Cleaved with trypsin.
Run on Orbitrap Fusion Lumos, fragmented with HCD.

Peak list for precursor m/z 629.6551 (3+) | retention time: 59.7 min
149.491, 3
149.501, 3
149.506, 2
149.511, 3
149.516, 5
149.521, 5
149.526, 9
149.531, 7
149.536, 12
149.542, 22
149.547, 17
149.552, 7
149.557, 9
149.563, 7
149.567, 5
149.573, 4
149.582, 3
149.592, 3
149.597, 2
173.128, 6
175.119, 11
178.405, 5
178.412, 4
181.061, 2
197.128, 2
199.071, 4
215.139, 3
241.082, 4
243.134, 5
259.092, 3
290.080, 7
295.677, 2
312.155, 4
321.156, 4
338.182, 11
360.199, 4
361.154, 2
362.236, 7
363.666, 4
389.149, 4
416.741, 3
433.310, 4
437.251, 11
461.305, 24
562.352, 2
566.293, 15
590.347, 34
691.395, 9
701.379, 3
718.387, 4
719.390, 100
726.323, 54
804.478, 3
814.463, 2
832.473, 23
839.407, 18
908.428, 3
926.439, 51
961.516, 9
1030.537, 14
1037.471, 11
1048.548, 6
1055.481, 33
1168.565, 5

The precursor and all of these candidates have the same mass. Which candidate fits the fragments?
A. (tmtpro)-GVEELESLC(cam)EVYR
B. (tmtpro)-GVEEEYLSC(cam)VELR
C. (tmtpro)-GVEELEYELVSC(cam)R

Result: A, (tmtpro)-GVEELESLC(cam)EVYR.

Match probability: 99%
Interpreted peaks:
y1: 175.119
internal-EL-CO: 215.139
internal-EE-H2O: 241.082
internal-EL: 243.134
internal-EE: 259.092
internal-C(cam)E: 290.080
y2-NH3: 321.156
y2: 338.182
internal-SLC(cam): 361.154
b1: 362.236
y5++: 363.666
internal-C(cam)EV: 389.149
a2: 433.310
y3: 437.251
b2: 461.305
a3: 562.352
y4: 566.293
b3: 590.347
a4: 691.395
b4-H2O: 701.379
b4: 719.390
y5: 726.323
a5: 804.478
b5-H2O: 814.463
b5: 832.473
y6: 839.407
y7-H2O: 908.428
y7: 926.439
b6: 961.516
b7-H2O: 1030.537
y8-H2O: 1037.471
b7: 1048.548
y8: 1055.481
y9: 1168.565